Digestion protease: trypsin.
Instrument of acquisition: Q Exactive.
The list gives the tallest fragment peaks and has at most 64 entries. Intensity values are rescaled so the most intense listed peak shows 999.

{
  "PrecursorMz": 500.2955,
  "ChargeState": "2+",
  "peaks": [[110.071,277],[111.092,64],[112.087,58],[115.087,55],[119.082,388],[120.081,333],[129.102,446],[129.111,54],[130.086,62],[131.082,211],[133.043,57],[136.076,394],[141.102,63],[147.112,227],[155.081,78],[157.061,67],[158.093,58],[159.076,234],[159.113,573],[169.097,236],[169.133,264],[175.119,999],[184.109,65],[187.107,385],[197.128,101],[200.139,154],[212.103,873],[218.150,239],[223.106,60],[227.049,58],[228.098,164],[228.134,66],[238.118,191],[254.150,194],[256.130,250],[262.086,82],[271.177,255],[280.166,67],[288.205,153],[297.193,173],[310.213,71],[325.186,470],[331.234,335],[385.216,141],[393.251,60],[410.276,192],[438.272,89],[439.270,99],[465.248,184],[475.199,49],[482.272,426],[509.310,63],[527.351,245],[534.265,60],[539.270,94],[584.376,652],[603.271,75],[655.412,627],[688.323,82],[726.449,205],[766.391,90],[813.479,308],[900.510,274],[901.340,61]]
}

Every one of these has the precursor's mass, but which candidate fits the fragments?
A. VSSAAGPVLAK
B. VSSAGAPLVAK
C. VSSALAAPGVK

Answer A: VSSAAGPVLAK. Matching b and y ions: 10 for A, 8 for B and 6 for C.

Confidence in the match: 99%
Identified fragments:
584.376	y6
655.412	y7
159.113	a2
325.186	internal AGPV
129.102	y1-H2O
187.107	b2
331.234	y3
813.479	y9
900.510	y10
256.130	b3-H2O
527.351	y5
218.150	y2
169.097	b2-H2O
147.112	y1
726.449	y8
254.150	internal GPV
200.139	y2-H2O
310.213	internal PVL
130.086	y1-NH3